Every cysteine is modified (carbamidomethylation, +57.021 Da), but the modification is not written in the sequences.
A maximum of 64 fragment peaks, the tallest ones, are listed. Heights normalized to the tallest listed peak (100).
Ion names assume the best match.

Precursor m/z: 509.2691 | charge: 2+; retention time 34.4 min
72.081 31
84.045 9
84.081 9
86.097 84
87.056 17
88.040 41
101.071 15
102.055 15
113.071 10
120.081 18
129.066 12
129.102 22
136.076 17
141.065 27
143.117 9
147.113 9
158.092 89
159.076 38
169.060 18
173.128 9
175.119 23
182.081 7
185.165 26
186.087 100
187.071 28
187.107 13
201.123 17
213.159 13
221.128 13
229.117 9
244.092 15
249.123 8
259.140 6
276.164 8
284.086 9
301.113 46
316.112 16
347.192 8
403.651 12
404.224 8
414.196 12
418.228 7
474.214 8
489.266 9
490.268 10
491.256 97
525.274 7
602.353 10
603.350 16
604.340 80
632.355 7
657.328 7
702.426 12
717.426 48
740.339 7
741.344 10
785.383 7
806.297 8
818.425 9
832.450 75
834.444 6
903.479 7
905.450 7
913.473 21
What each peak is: 175.119 y1, 276.164 y2, 404.224 y3, 491.256 y4, 604.340 y5, 717.426 y6, 832.450 y7, 903.479 y8, 186.087 b2, 301.113 b3, 414.196 b4, 259.140 y2-NH3, 169.060 b2-NH3, 284.086 b3-NH3, 87.056 a1, 158.092 a2, 159.076 internal-AD-CO, 173.128 internal-IS-CO, 187.071 internal-AD, 201.123 internal-IS, 229.117 internal-DL, 84.045 Q-NH3 immonium, 86.097 L/I immonium, 88.040 D immonium, 101.071 Q immonium
Suggested sequence: NADLISQTR
Estimated confidence: 99%
Competing matches: n/a
Mods: none
Formula: C41H72N14O16
Calculated monoisotopic mass: 1016.5251 Da
Cleavages seen: 8 of 8
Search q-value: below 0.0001
Precursor neutral mass: 1016.524 Da
Residues whose order the peaks leave open: none

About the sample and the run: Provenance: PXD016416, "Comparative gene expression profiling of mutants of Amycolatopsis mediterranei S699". Source organism: Amycolatopsis mediterranei S699. Experimental condition: material: cells. The digestion used trypsin. Mass spectrometer used: Q Exactive.